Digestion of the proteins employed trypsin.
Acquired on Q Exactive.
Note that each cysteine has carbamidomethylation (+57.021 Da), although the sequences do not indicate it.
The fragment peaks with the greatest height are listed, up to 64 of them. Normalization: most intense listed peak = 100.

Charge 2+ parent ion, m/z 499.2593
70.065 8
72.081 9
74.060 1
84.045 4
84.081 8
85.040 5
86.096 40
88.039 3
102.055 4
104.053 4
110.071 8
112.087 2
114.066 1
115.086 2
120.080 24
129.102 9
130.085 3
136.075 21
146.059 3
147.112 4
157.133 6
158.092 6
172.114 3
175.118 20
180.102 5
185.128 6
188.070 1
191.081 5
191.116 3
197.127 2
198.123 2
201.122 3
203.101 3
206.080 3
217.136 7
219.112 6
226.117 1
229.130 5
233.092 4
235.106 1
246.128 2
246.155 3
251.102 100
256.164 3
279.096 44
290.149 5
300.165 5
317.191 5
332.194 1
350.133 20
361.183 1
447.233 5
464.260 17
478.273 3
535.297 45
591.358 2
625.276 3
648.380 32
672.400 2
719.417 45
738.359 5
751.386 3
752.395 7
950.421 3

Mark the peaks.
ion	m/z
y1	175.118
y2	246.155
y3	317.191
y4	464.260
y5	535.297
y6	648.380
y7	719.417
b2	279.096
b3	350.133
y1-NH3	158.092
y2-NH3	229.130
y3-NH3	300.165
y4-NH3	447.233
a1	88.039
a2	251.102
internal-AL-CO	157.133
internal-AL	185.128
internal-AF-CO	191.116
internal-AF	219.112
internal-YA	235.106
internal-ALA	256.164
internal-AFA	290.149
internal-LAF	332.194
internal-AFAA	361.183
immonium L/I	86.096
immonium R-NH3	112.087
immonium F	120.080
immonium Y	136.075

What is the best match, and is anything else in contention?
DYALAFAAR - almost certain, 99%

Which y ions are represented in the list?
y1, y2, y3, y4, y5, y6 and y7.

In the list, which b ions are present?
b2 and b3.